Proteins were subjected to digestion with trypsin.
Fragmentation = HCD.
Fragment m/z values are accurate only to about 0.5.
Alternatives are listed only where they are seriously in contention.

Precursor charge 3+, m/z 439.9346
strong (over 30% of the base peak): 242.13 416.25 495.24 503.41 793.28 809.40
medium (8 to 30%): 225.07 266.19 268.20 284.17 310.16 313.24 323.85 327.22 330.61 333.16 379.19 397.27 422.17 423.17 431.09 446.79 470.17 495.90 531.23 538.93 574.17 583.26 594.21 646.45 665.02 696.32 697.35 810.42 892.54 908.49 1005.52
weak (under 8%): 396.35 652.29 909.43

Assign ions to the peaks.
* 333.16 = y3 +GEK
* 470.17 = y4 +H
* 583.26 = y5 +I
* 696.32 = y6 +L
* 809.40 = y7 +L
* 908.49 = y8 +V
* 1005.52 = y9 +P
* 503.41 = y9++
* 538.93 = y10++ +A
* 242.13 = b2 +IQ
* 313.24 = b3 +A
* 225.07 = b2-NH3
* 697.35 = y6 M+1
* 810.42 = y7 M+1
* 909.43 = y8 M+1

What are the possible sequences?
IQAPVLLIHGEK
Confidence in the match: 0.99

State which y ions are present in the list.
y3, y4, y5, y6, y7, y8, y9 and y10.